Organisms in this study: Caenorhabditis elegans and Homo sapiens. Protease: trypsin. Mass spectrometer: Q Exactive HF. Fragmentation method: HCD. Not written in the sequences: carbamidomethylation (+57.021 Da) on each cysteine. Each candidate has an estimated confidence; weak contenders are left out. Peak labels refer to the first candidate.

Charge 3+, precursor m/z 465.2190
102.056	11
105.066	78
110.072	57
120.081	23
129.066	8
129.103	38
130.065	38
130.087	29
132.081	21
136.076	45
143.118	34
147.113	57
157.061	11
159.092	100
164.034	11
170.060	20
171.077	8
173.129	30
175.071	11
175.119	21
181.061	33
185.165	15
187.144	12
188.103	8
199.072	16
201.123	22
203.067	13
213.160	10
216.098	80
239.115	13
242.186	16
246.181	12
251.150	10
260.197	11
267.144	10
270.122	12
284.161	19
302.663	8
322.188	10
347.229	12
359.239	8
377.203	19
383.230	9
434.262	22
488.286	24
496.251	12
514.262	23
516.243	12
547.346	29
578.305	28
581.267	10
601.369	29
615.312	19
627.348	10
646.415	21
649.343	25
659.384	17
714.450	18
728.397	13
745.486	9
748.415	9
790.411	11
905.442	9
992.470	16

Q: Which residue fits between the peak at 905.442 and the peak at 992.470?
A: The separation is 87.028, consistent with serine (S) at residue mass 87.032.

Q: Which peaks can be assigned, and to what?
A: y1 +K at 147.113, y3 +TE at 377.203, y4 +H at 514.262, y5 +L at 627.348, y6 +Y at 790.411, y7 +D at 905.442, y8 +S at 992.470, b2 +SQ at 216.098, y1-18 at 129.103, y1-17 at 130.087, y4-18 at 496.251, y9-17^2 at 581.267, b2-17 at 199.072, a2 at 188.103, E immonium at 102.056, H immonium at 110.072, Y immonium at 136.076, W immonium at 159.092

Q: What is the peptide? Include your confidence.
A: SQWSDYLHTEK
Confidence in the match: confident
Likely co-fragmented peptide: LAHANAAVVLSTVK/3 at m/z 465.28, with y2 at 246.181, b3 at 322.188, y3 at 347.229, y4 at 434.262, y5 at 547.346, b6 at 578.305, y6 at 646.415, b7 at 649.343, y7 at 745.486, b8 at 748.415